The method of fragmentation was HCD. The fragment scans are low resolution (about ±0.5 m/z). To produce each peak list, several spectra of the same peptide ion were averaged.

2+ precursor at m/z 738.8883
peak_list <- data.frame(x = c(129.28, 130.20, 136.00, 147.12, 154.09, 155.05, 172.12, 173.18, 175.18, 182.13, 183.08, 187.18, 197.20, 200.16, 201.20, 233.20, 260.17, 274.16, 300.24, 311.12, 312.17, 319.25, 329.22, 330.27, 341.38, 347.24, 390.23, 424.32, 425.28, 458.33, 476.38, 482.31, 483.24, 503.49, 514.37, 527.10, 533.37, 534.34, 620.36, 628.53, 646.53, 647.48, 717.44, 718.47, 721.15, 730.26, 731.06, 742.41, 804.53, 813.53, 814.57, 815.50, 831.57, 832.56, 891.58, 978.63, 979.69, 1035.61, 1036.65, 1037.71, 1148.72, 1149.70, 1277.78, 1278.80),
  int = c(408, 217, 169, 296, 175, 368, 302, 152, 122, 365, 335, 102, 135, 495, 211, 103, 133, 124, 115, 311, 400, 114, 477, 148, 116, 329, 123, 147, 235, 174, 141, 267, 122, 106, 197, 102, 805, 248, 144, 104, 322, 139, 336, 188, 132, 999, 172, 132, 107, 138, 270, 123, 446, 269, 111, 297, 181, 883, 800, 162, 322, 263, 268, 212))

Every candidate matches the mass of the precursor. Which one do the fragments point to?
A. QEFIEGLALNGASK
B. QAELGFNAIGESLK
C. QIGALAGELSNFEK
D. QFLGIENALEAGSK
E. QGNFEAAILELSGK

Chosen: B (QAELGFNAIGESLK).

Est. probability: 0.99
Labelled peaks:
| m/z | ion |
|---|---|
| 129.28 | y(1)-H2O |
| 147.12 | y(1) |
| 172.12 | a(2) |
| 182.13 | b(2)-H2O |
| 200.16 | b(2) |
| 260.17 | y(2) |
| 311.12 | b(3)-H2O |
| 312.17 | b(3)-NH3 |
| 329.22 | b(3) |
| 347.24 | y(3) |
| 424.32 | b(4)-H2O |
| 425.28 | b(4)-NH3 |
| 458.33 | y(4)-H2O |
| 476.38 | y(4) |
| 482.31 | b(5)-NH3 |
| 533.37 | y(5) |
| 534.34 | y(5) M+1 |
| 628.53 | y(6)-H2O or b(6)-H2O |
| 646.53 | y(6) |
| 647.48 | y(6) M+1 |
| 717.44 | y(7) |
| 718.47 | y(7) M+1 |
| 730.26 | p-H2O(2+) |
| 742.41 | b(7)-H2O |
| 813.53 | y(8)-H2O or b(8)-H2O |
| 831.57 | y(8) |
| 832.56 | y(8) M+1 |
| 978.63 | y(9) |
| 979.69 | y(9) M+1 |
| 1035.61 | y(10) |
| 1148.72 | y(11) |
| 1149.70 | y(11) M+1 |
| 1277.78 | y(12) |
| 1278.80 | y(12) M+1 |